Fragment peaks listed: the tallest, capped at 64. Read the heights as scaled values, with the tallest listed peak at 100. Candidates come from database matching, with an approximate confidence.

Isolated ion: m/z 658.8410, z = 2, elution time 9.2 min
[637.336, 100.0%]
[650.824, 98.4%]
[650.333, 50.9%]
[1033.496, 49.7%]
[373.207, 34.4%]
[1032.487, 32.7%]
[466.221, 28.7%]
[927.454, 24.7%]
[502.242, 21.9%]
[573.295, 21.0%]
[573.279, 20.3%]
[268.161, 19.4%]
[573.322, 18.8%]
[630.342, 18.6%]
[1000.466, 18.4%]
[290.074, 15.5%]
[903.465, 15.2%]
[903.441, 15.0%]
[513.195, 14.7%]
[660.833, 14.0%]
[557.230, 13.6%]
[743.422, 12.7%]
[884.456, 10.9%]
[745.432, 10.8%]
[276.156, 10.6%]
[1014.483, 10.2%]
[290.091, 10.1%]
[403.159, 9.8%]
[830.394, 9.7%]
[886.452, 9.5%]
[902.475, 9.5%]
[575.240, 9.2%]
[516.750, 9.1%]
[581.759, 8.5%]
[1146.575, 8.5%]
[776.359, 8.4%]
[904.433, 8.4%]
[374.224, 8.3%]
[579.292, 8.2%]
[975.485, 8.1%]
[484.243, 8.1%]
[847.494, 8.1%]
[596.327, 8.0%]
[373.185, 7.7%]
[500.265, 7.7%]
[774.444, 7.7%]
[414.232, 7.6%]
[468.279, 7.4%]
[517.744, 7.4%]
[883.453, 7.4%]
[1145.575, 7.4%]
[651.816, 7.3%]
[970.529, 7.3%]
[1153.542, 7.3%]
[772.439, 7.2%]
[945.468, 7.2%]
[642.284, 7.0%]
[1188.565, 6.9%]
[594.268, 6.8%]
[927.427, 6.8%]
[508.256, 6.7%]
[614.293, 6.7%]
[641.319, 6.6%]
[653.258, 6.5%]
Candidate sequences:
1. K[+43.0058]LEC[+57.0215]LKEPEK (prob. 80%)
2. [+43.0058]-KLEC[+57.0215]LKEPEK (prob. 10%)
Localization is not certain.
Identified fragments, taking the likeliest candidate: {"276.156": "y2+", "373.207": "y3+", "502.242": "y4+", "630.342": "y5+", "743.422": "y6+", "903.465": "y7+", "1032.487": "y8+", "516.750": "y8++", "1145.575": "y9+", "573.295": "y9++", "414.232": "b3+", "484.243": "y4-H2O+", "1014.483": "y8-H2O+", "268.161": "b2-NH3+", "557.230": "b4-NH3+", "927.454": "b7-NH3+", "1153.542": "b9-NH3+", "650.333": "precursor-NH3++", "468.279": "LKEP internal", "1146.575": "y9+ iso1"}

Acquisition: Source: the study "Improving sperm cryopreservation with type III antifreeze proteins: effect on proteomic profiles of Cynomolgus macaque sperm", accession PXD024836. The sample: organism: Macaca fascicularis; material: sperm. The proteins underwent trypsin digestion. Acquisition was done on timsTOF Pro.